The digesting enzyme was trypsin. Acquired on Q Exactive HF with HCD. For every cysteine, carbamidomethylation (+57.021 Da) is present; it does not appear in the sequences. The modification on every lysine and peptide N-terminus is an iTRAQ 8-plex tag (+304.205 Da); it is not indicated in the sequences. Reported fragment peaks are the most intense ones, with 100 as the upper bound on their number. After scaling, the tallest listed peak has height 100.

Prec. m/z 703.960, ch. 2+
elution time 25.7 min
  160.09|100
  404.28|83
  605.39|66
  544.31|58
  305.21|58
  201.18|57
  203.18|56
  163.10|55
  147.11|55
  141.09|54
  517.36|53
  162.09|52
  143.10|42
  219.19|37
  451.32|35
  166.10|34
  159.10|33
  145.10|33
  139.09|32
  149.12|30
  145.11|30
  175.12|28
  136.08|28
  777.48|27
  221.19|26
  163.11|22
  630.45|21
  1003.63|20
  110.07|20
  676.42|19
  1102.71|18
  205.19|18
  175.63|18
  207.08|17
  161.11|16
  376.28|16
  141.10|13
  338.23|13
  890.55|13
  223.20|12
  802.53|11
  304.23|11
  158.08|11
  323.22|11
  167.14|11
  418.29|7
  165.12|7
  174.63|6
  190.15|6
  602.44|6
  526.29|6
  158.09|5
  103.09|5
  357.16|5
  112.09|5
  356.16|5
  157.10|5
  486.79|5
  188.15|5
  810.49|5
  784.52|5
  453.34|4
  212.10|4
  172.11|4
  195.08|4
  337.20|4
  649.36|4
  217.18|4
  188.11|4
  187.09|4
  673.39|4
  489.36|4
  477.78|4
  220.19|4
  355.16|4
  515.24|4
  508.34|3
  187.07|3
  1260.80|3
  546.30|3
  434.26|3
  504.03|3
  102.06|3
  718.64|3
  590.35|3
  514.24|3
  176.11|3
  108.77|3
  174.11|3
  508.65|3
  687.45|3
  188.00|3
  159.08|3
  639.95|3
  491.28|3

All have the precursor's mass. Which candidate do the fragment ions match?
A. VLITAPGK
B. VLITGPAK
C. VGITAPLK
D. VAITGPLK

Choice A (VLITAPGK).

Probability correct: 99%
Annotation: tag ion = 305.21 | a1 = 376.28 | b1 = 404.28 | y1 = 451.32 | a2 = 489.36 | y2 = 508.34 | b2 = 517.36 | a3 = 602.44 | y3 = 605.39 | b3 = 630.45 | y4 = 676.42 | y5 = 777.48 | b5-H2O = 784.52 | b5 = 802.53 | y6 = 890.55 | y7 = 1003.63